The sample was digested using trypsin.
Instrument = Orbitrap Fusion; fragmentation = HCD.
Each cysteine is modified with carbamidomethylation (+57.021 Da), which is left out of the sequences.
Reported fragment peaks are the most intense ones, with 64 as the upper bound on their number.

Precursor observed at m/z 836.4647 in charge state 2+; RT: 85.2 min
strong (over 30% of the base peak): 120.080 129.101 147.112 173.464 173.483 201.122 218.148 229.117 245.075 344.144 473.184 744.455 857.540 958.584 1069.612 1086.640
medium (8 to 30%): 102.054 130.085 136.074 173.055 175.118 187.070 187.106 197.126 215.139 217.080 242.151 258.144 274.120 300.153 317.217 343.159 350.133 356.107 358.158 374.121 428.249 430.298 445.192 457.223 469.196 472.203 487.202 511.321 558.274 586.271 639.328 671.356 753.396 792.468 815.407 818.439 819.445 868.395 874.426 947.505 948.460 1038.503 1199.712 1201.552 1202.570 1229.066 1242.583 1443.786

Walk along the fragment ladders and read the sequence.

Precursor: m/z 836.4647; charge: 2+; neutral mass: 1670.915 Da.

y series, read from the C-terminus, beginning at water plus a proton (19.018):
y1 147.112: +128.094 = K
y2 218.148: +71.036 = A
y3 317.217: +99.069 = V
y4 430.298: +113.081 = L/I
y ion 744.455: +314.157 = maybe K + W, or Q + W; order not shown
y ion 857.540: +113.085 = L/I
y ion 958.584: +101.044 = T
y ion 1086.640: +128.056 = Q
y ion 1199.712: +113.072 = L/I
y ion 1443.786: +244.074 = maybe D + E, or M(+15.99) + P; order not shown
The whole peptide (MH+) lies 228.14 above the last y ion, matching an unread stretch

Start at 1.007 (a proton) and follow the b series from the N-terminus:
b2 229.117: +228.110 = maybe D + L/I, or E + V, or M + P; order not shown
b3 344.144: +115.027 = D
b4 473.184: +129.040 = E
b5 586.271: +113.087 = L/I

Together the steps give [228.110 Da]DELQTL[314.157 Da]LVAK, with each open stretch written as its mass. Leu and Ile weigh the same, so both are written L.

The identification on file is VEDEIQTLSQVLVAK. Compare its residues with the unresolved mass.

228.110 = VE (calculated 228.111)
314.157 = SQV (calculated 314.159)
Whole peptide: calculated 1670.909 Da, measured 1670.915.

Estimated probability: 0.99
Fragment ions: 102.054 is imm E; 129.101 is y1-H2O+; 130.085 is y1-NH3+; 147.112 is y1+; 201.122 is a2+; 218.148 is y2+; 229.117 is b2+; 317.217 is y3+; 344.144 is b3+; 358.158 is internal-DEI; 428.249 is internal-LSQV; 430.298 is y4+; 445.192 is a4+; 473.184 is b4+; 487.202 is internal-EDEI; 558.274 is a5+; 586.271 is b5+; 744.455 is y7+; 857.540 is y8+; 958.584 is y9+; 1069.612 is y10-NH3+; 1086.640 is y10+; 1199.712 is y11+; 1443.786 is y13+